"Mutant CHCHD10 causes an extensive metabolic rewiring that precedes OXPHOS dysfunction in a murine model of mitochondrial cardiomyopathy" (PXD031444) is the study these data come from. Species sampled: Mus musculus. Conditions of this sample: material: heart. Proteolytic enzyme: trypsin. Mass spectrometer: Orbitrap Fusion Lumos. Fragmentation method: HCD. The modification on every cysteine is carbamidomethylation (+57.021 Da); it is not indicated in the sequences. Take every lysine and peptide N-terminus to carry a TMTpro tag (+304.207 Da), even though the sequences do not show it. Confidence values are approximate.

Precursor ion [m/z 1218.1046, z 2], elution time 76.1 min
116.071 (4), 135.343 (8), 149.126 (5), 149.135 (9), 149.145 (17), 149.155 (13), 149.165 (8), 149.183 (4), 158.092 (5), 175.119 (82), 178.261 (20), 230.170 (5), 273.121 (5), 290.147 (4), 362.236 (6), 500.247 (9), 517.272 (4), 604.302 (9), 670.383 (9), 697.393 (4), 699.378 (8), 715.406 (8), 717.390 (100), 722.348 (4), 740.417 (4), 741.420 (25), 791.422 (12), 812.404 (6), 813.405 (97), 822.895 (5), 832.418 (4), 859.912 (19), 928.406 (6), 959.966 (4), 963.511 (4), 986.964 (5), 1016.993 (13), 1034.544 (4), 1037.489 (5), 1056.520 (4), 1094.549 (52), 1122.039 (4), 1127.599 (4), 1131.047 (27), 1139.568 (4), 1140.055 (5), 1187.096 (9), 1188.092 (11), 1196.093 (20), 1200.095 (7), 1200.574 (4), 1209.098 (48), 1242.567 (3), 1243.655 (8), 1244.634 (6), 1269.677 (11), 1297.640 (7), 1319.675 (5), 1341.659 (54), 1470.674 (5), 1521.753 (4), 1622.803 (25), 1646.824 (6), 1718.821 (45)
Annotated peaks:
158.09: y1-NH3
175.12: y1
273.12: y2-NH3
290.15: y2
362.24: b1
500.25: y4-NH3
517.27: y4
604.30: y5
699.38: y6-H2O
717.39: y6
813.41: b6
832.42: y7
986.96: y19++
1037.49: y20++
1056.52: b9
1094.55: y9
1209.10: parent-H2O++
1341.66: b12
1521.75: y14
1622.80: y15
1718.82: b15
Leading candidate: GTGGVDTAAVADVYDISNIDR and a sodium ion in place of a proton (+21.982 Da), position not fixed by the fragments 90%
Protein: Creatine kinase S-type, mitochondrial (Ckmt2, Q6P8J7)
Residues: 355-375
Protein's organism: Mus musculus
Observed mass: 2434.195 Da